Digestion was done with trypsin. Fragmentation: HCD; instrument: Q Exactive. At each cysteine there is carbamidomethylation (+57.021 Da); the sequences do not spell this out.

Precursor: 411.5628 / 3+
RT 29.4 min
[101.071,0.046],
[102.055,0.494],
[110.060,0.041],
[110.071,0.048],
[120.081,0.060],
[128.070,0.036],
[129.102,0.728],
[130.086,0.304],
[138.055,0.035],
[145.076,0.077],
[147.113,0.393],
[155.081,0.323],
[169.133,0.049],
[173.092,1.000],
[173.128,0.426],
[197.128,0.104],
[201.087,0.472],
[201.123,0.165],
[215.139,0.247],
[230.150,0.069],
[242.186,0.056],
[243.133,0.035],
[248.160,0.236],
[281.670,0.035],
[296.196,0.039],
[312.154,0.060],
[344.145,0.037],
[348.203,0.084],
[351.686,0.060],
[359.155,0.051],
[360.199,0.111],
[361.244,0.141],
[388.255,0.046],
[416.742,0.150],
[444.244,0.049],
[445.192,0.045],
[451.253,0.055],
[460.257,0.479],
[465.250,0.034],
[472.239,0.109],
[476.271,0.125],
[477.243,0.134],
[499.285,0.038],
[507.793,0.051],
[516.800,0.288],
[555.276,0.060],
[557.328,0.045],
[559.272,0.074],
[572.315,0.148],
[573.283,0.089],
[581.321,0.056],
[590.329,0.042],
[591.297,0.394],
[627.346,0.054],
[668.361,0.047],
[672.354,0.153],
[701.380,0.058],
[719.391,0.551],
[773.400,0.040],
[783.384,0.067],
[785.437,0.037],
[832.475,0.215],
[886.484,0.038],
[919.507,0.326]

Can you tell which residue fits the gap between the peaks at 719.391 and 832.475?
The residue matching the gap of 113.084 is leucine or isoleucine (L/I), residue mass 113.084.

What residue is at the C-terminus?
Lysine, written K.

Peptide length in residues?
It has 11 residues.

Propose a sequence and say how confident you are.
  AELSLKDDLTK 99%

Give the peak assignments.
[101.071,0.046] unknown,
[102.055,0.494] imm(E),
[110.060,0.041] unknown,
[110.071,0.048] unknown,
[120.081,0.060] unknown,
[128.070,0.036] unknown,
[129.102,0.728] y1-H2O,
[130.086,0.304] y1-NH3,
[138.055,0.035] unknown,
[145.076,0.077] unknown,
[147.113,0.393] y1,
[155.081,0.323] unknown,
[169.133,0.049] unknown,
[173.092,1.000] a2,
[173.128,0.426] LS-CO internal,
[197.128,0.104] LT-H2O internal,
[201.087,0.472] b2,
[201.123,0.165] LS internal,
[215.139,0.247] LT internal,
[230.150,0.069] y2-H2O,
[242.186,0.056] LK internal,
[243.133,0.035] EL internal,
[248.160,0.236] y2,
[281.670,0.035] unknown,
[296.196,0.039] unknown,
[312.154,0.060] unknown,
[344.145,0.037] DDL internal,
[348.203,0.084] unknown,
[351.686,0.060] y6-NH3(2+),
[359.155,0.051] KDD internal,
[360.199,0.111] y6(2+),
[361.244,0.141] y3,
[388.255,0.046] unknown,
[416.742,0.150] y7(2+),
[444.244,0.049] SLKD internal,
[445.192,0.045] DDLT internal,
[451.253,0.055] y8-H2O(2+),
[460.257,0.479] y8(2+),
[465.250,0.034] unknown,
[472.239,0.109] LKDD internal,
[476.271,0.125] y4,
[477.243,0.134] unknown,
[499.285,0.038] unknown,
[507.793,0.051] y9-H2O(2+),
[516.800,0.288] y9(2+),
[555.276,0.060] unknown,
[557.328,0.045] unknown,
[559.272,0.074] unknown,
[572.315,0.148] y10-H2O(2+),
[573.283,0.089] y5-H2O,
[581.321,0.056] y10(2+),
[590.329,0.042] unknown,
[591.297,0.394] y5,
[627.346,0.054] unknown,
[668.361,0.047] unknown,
[672.354,0.153] unknown,
[701.380,0.058] y6-H2O,
[719.391,0.551] y6,
[773.400,0.040] unknown,
[783.384,0.067] unknown,
[785.437,0.037] unknown,
[832.475,0.215] y7,
[886.484,0.038] unknown,
[919.507,0.326] y8